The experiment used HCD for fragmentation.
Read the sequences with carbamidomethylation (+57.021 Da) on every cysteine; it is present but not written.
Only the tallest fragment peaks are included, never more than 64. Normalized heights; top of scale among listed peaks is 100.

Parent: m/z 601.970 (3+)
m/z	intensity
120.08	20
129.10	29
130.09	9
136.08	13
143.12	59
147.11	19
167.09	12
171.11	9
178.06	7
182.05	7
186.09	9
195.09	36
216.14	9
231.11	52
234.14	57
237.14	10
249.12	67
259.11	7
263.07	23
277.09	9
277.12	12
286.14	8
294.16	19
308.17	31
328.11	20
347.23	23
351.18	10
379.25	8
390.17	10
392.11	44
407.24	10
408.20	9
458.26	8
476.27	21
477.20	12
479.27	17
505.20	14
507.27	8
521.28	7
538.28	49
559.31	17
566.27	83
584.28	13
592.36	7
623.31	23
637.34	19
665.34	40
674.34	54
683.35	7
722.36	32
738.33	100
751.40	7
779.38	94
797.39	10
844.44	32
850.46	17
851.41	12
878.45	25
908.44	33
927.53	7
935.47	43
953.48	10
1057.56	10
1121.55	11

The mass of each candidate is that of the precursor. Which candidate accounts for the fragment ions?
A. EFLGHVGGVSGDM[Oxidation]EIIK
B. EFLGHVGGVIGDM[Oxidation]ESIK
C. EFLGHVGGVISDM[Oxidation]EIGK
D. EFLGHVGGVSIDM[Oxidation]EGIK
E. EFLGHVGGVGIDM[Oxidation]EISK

Choose E, EFLGHVGGVGIDM[Oxidation]EISK. Matched ions (b and y): 7 for A, 11 for B, 7 for C, 7 for D and 13 for E.

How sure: firm
Assignments: [(147.11, "y1"), (234.14, "y2"), (347.23, "y3"), (476.27, "y4"), (623.31, "y5"), (738.33, "y6"), (908.44, "y8"), (1121.55, "y11"), (277.12, "b2"), (584.28, "b5"), (683.35, "b6"), (797.39, "b8"), (953.48, "b10"), (129.10, "y1-H2O"), (130.09, "y1-NH3"), (216.14, "y2-H2O"), (458.26, "y4-H2O"), (559.31, "y5-CH4SO"), (674.34, "y6-CH4SO"), (844.44, "y8-CH4SO"), (259.11, "b2-H2O"), (566.27, "b5-H2O"), (665.34, "b6-H2O"), (722.36, "b7-H2O"), (779.38, "b8-H2O"), (878.45, "b9-H2O"), (935.47, "b10-H2O"), (249.12, "a2"), (143.12, "internal LG-CO"), (167.09, "internal GH-CO"), (171.11, "internal LG"), (195.09, "internal GH"), (237.14, "internal HV"), (263.07, "internal DM[Oxidation]"), (277.09, "internal M[Oxidation]E"), (286.14, "internal GID"), (294.16, "internal GHV"), (308.17, "internal LGH"), (351.18, "internal GHVG"), (390.17, "internal M[Oxidation]EI"), (392.11, "internal DM[Oxidation]E"), (407.24, "internal LGHV"), (477.20, "internal M[Oxidation]EIS"), (505.20, "internal IDM[Oxidation]E"), (120.08, "F immonium")]